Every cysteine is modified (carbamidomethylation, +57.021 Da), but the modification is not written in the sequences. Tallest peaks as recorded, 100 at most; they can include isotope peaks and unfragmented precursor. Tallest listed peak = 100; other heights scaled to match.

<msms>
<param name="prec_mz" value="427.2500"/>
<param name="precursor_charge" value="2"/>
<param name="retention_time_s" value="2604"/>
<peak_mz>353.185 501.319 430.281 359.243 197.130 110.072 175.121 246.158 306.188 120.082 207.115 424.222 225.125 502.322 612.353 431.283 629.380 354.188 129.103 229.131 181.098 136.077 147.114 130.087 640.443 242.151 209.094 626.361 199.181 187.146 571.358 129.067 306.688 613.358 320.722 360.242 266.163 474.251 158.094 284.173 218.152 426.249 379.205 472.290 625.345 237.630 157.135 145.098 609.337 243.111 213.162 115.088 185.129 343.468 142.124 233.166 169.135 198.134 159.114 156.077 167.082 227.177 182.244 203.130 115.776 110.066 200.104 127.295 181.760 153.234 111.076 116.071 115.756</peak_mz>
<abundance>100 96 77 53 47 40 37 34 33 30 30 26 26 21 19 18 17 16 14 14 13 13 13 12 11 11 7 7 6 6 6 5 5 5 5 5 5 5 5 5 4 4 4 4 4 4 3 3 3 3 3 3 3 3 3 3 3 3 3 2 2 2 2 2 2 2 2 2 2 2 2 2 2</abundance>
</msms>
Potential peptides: {"(pyro)-QLQAALAR": "very strong"}
Modified residues: cyclisation to pyroglutamate on the N-terminus
Chemical formula: C37H64N12O11
Calculated monoisotopic mass: 852.4818 Da
Precursor mass error: +4.3 ppm
From protein: Tyrosine-protein phosphatase non-receptor type 14 (PTPN14, Q15678)
Position in protein: 736-743
Taxon: Homo sapiens
Observed mass: 852.485 Da
Order not fixed by the main ion series: Q1-L2
Peaks accounted for: 157.135: internal-AL-CO | 158.094: y(1)-NH3 | 175.121: y(1) | 185.129: internal-AL | 197.130: a(2) | 198.134: a(2) isotope | 200.104: internal-QA | 207.115: b(2)-H2O | 225.125: b(2) | 229.131: y(2)-NH3 | 242.151: internal-LQ | 246.158: y(2) | 353.185: b(3) | 354.188: b(3) isotope | 359.243: y(3) | 424.222: b(4) | 430.281: y(4) | 431.283: y(4) isotope | 501.319: y(5) | 502.322: y(5) isotope | 612.353: y(6)-NH3 | 613.358: y(6)-NH3 isotope | 629.380: y(6)

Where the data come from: Sample species: Homo sapiens. The experiment used HCD for fragmentation.